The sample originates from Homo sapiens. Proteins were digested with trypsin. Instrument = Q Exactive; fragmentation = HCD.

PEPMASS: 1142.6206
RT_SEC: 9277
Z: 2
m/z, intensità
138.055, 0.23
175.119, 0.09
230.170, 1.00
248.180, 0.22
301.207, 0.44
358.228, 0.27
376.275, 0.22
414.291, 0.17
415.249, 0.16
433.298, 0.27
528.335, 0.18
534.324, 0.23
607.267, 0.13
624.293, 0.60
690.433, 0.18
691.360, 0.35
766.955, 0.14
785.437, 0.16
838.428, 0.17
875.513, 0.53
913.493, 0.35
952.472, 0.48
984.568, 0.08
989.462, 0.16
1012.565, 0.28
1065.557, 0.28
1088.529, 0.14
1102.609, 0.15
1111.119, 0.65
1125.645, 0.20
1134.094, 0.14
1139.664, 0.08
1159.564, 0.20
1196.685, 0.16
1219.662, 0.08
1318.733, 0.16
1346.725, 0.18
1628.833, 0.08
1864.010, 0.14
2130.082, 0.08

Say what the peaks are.
175.119 [y1], 624.293 [y5], 989.462 [y8], 1088.529 [y9], 1159.564 [y10], 1628.833 [y14], 301.207 [b1], 414.291 [b2], 528.335 [b3], 785.437 [b5], 913.493 [b6], 1012.565 [b7], 1125.645 [b8], 1196.685 [b9], 607.267 [y5-NH3], 984.568 [a7], 1134.094 [parent-NH3(2+)], 230.170 [tag ion]

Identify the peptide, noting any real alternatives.
[+229.1629]-ALNQEQVIAVHIDNGFMR [highly likely, 90%]

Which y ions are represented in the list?
y1, y5, y8, y9, y10 and y14.

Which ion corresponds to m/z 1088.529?
The m/z 1088.529 peak is y9, meaning the last 9 residues (VHIDNGFMR), charge 1+.